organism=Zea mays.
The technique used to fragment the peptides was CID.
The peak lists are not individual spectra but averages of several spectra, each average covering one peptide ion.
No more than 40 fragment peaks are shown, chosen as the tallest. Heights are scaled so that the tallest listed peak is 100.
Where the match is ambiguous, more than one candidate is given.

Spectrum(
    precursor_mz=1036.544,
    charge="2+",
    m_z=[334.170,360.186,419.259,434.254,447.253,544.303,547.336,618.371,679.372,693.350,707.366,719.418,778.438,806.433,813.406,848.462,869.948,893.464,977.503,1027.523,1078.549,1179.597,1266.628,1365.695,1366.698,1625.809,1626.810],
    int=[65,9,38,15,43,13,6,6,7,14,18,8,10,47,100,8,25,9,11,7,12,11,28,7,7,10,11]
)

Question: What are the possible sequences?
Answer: LGYLPYVSTTEETAISSLK
Assignment confidence: almost certain, 99%

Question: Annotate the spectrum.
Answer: y(4) = 434.25 | y(5) +I = 547.34 | y(6) +A = 618.37 | y(7) +T = 719.42 | y(8) +E = 848.46 | y(9) +E = 977.50 | y(10) +T = 1078.55 | y(11) +T = 1179.60 | y(12) +S = 1266.63 | y(13) +V = 1365.70 | y(15) +PY = 1625.81 | y(15)²⁺ = 813.41 | y(16)²⁺ +L = 869.95 | b(3) +LGY = 334.17 | b(4) +L = 447.25 | b(5) +P = 544.30 | b(6) +Y = 707.37 | b(7) +V = 806.43 | b(8) +S = 893.46 | a(4) = 419.26 | a(6) = 679.37 | a(7) = 778.44 | p-H2O²⁺ = 1027.52 | int. PYV = 360.19 | y(13) M+1 = 1366.70 | y(15) M+1 = 1626.81

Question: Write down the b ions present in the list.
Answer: b3, b4, b5, b6, b7 and b8.

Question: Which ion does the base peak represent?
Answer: m/z 813.406 = y(15)²⁺; the last 15 residues (PYVSTTEETAISSLK), charge 2+.

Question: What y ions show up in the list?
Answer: y4, y5, y6, y7, y8, y9, y10, y11, y12, y13, y15 and y16.

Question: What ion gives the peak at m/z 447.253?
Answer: The peak at m/z 447.253 is b(4): the first 4 residues (LGYL), charge 1+.